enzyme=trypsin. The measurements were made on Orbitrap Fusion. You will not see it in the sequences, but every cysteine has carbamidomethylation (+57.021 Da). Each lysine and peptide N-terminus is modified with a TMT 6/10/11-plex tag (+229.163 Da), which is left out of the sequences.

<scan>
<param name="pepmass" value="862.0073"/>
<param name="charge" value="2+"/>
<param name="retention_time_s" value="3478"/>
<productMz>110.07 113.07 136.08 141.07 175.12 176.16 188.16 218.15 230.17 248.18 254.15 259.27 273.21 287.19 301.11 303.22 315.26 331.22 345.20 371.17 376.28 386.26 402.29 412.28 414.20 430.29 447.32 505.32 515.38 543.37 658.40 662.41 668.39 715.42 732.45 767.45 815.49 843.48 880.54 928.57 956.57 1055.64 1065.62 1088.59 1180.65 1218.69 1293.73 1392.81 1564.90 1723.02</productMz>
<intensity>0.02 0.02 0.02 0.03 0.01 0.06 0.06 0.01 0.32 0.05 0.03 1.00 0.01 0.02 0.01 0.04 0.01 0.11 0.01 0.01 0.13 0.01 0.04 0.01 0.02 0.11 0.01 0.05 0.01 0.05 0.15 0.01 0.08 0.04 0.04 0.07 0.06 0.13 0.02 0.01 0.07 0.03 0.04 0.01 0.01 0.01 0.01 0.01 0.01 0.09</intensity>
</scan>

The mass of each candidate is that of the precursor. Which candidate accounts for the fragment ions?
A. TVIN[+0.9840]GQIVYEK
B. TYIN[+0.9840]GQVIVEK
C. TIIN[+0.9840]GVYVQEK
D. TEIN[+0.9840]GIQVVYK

Chosen: A (TVIN[+0.9840]GQIVYEK).

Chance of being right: 99%
Assignments: [(376.28, "y1"), (505.32, "y2"), (668.39, "y3"), (767.45, "y4"), (880.54, "y5"), (1065.62, "y7"), (1180.65, "y8"), (1293.73, "y9"), (1392.81, "y10"), (331.22, "b1"), (430.29, "b2"), (543.37, "b3"), (658.40, "b4"), (715.42, "b5"), (843.48, "b6"), (956.57, "b7"), (1055.64, "b8"), (412.28, "b2-H2O"), (303.22, "a1"), (402.29, "a2"), (515.38, "a3"), (815.49, "a6"), (928.57, "a7"), (1723.02, "parent"), (301.11, "internal N[+0.9840]GQ"), (414.20, "internal IN[+0.9840]GQ"), (136.08, "immonium Y"), (230.17, "whole tag")]